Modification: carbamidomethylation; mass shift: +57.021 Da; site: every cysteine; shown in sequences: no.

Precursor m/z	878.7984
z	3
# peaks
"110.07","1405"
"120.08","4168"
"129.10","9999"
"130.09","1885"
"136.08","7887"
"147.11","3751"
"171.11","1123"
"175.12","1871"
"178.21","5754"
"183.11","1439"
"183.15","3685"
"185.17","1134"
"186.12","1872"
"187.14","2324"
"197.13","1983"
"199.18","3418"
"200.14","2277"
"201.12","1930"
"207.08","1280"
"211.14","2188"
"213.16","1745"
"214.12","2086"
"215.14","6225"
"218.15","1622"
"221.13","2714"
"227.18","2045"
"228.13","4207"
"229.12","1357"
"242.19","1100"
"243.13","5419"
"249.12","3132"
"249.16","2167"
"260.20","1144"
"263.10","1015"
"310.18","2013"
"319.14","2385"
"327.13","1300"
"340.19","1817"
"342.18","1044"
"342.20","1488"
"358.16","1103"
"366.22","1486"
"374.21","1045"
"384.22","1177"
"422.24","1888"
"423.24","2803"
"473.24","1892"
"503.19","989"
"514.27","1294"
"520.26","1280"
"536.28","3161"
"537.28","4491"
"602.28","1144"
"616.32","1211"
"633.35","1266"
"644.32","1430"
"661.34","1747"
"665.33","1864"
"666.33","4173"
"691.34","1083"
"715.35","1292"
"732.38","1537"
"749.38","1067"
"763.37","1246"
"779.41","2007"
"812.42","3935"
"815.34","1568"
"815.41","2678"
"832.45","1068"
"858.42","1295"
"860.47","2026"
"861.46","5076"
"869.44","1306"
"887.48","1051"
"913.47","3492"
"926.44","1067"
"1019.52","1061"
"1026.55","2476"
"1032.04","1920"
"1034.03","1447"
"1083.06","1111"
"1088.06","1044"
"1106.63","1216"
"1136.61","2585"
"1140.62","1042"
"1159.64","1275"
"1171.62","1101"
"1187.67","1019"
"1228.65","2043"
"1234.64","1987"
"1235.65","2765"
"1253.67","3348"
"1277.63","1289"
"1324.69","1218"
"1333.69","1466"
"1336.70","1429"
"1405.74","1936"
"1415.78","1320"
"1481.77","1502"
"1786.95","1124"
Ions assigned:
  129.10 y1-H2O
  130.09 y1-NH3
  136.08 imm(Y)
  147.11 y1
  215.14 a2
  243.13 b2
  310.18 y2
  340.19 int(PIE)
  358.16 int(LDE)
  473.24 y3
  602.28 y4
  715.35 y5
  812.42 y6
  861.46 y14-NH3++
  913.47 y7
  1026.55 y8
  1235.65 y10-H2O
  1253.67 y10
Peptide call: ELINVYYLDEKNIITPIEYYK via the M+1 peak
Chance of being right: 85%
Modified residues: none
Monoisotopic mass: 2632.3676 Da
Cleavages seen: 10 of 20
Stretches of unproven order: E1-L2, I3-K11, N12-I13

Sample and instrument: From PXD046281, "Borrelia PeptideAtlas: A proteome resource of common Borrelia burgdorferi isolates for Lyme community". Sample origin: Borreliella burgdorferi. Conditions of this sample: run type: fraction series; strain: B31-5A4; extract: total proteome, high pH reversed-phase fractionation; fraction: fraction 5.